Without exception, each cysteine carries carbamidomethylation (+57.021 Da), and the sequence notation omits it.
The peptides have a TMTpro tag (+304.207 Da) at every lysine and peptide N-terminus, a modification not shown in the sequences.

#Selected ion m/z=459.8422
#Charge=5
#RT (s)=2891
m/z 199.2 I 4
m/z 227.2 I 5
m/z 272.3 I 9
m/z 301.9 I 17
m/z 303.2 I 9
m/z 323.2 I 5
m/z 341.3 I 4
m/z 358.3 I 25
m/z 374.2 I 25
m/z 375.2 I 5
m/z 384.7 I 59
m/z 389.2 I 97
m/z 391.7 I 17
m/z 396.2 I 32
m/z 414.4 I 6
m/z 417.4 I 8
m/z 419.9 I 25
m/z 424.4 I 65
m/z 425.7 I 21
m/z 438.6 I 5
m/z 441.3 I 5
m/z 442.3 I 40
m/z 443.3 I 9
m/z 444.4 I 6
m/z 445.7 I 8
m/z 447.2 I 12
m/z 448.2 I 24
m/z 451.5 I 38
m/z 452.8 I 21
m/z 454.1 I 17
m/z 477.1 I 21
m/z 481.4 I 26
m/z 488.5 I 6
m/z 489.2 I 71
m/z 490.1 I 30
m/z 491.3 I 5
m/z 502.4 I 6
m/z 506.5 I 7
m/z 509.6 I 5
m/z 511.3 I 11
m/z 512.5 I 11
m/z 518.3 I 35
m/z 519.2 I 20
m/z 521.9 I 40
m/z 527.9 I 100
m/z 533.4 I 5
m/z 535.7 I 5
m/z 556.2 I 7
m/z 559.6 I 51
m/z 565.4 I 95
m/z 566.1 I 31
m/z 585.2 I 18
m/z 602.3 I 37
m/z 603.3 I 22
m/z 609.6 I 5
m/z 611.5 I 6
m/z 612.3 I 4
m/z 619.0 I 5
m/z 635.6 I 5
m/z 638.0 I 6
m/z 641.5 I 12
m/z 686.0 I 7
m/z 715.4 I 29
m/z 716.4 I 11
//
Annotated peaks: 527.9: b(11)+++; 565.4: b(12)+++; 489.2: y(4); 442.3: b(1); 602.3: y(5); 490.1: y(4) isotope; 715.4: y(6); 374.2: y(3); 358.3: y(6)++; 425.7: y(11)+++; 301.9: y(5)++; 511.3: b(6)++; 716.4: y(6) isotope; 443.3: b(1) isotope; 303.2: y(2); 272.3: b(2)++; 686.0: b(9)++; 638.0: y(11)++; 375.2: y(3) isotope
First choice: HTPEDHPDHPLLLDAQR
Confidence in the match: very strong, 98%
Lower-ranked matches: none
Mods: only the fixed ones
Elemental formula: C94[13C]7H156N28[15N]2O31
Theoretical neutral mass: 2294.1728 Da
Precursor error: +0.8 ppm

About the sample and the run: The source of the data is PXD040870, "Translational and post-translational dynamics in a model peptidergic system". The origin of the sample is Rattus norvegicus. Sample details: strain: Sprague Dawley; material: supraoptic nucleus (neuronal cell bodies); group: treatments mixed within TMT plex: control and 48 h water deprivation; fraction: 13. The proteins had been digested by trypsin. The peptide ions were fragmented by CID; the mass spectrometer was Orbitrap Fusion Lumos. Fragment tolerance: 0.5 m/z.